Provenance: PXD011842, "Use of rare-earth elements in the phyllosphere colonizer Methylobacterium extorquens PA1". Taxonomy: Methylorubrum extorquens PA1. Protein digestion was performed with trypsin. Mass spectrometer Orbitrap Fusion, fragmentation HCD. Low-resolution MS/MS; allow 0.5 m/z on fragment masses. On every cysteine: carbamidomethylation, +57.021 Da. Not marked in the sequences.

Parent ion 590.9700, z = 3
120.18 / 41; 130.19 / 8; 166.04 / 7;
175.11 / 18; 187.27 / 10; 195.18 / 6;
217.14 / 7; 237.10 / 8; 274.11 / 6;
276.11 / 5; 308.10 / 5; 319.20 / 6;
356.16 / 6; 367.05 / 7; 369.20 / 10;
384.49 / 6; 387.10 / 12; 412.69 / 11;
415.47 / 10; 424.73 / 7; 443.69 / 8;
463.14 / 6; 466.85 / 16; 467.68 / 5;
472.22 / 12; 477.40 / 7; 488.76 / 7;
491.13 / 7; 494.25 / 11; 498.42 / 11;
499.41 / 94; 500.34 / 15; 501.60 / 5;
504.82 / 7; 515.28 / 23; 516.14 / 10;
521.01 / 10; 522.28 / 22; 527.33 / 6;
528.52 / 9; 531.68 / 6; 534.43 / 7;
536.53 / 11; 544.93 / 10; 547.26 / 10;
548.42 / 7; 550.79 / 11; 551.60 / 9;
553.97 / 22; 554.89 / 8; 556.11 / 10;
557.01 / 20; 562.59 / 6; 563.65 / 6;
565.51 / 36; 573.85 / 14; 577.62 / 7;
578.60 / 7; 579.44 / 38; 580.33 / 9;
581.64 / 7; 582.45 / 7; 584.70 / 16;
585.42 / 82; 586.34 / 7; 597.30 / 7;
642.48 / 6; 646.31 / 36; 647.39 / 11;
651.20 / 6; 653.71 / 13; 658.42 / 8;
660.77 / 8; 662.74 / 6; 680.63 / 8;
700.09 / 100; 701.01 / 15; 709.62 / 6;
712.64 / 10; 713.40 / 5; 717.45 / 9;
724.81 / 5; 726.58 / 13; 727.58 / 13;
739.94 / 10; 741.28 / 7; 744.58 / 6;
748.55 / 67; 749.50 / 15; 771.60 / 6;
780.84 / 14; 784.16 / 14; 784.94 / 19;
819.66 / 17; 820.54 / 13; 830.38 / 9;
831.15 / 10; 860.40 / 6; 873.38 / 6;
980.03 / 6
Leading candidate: AGFPPGDAREDWAILR [0.99]
Calculated monoisotopic mass: 1769.8849 Da; Mass error: +1.8 ppm; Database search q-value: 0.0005; Observed mass: 1769.888 Da
Peak labels: y(12)^2+ (700.09) | y(13)^3+ or b(10)^2+ (499.41) | y(13)^2+ (748.55) | immonium F (120.18) | y(9)^2+ (565.51) | y(1) (175.11) | y(4) (472.22) | y(5) (658.42) | b(6) (527.33) | b(3) (276.11)